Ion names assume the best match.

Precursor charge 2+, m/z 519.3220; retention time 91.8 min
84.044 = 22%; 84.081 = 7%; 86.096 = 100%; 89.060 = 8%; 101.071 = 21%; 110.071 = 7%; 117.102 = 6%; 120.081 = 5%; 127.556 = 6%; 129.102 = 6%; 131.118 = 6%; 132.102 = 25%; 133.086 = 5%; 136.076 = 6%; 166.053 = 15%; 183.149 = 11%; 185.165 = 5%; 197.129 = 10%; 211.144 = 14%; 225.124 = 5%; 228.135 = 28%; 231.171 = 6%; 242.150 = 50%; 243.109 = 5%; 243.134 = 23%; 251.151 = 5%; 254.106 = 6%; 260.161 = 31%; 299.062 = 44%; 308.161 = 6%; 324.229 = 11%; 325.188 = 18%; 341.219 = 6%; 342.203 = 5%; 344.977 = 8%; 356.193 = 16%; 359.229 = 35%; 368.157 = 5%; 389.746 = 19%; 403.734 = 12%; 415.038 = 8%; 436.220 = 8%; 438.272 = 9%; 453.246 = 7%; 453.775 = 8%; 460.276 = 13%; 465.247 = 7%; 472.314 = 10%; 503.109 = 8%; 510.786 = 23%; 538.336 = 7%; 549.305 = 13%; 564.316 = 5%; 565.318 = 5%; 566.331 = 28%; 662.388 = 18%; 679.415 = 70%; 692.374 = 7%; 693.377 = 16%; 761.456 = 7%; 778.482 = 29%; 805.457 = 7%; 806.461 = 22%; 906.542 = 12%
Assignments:
y1+ 132.102
y2+ 260.161
y3+ 359.229
y4+ 472.314
b2+ 242.150
b3+ 356.193
b4+ 453.246
b5+ 566.331
b6+ 679.415
b7+ 778.482
b8+ 906.542
y2-NH3+ 243.134
y3-H2O+ 341.219
y3-NH3+ 342.203
b2-NH3+ 225.124
b4-NH3+ 436.220
b5-NH3+ 549.305
b6-NH3+ 662.388
b7-NH3+ 761.456
a5+ 538.336
internal-PI-CO 183.149
internal-PI 211.144
internal-VQ 228.135
internal-QN 243.109
internal-PII 324.229
internal-NPI 325.188
internal-NPII 438.272
Imm-Q-NH3 84.044
Imm-L/I 86.096
Imm-Q 101.071
Peptide matches:
- LQNPIIVQL [very strong]
Calculated mass: 1036.6281 Da
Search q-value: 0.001
Protein: Structural maintenance of chromosomes flexible hinge domain-containing protein 1 (SMCHD1, A6NHR9)
Precursor neutral mass: 1036.629 Da
Order taken from the database: L1-Q2

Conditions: The sample material stems from Homo sapiens. Experimental condition: run type: fraction series; strain: SK-N-MC expressing HLA-A*02:01; material: cells; health: Ewing sarcoma; treatment: interferon gamma; dose: 100 IU/mL; time: 24 h; extract: HLA class I peptides (bb7.2 immunoprecipitation); fraction: 7. Which protease was used? None; the peptides were measured undigested. Acquisition details: instrument Orbitrap Fusion, fragmentation HCD.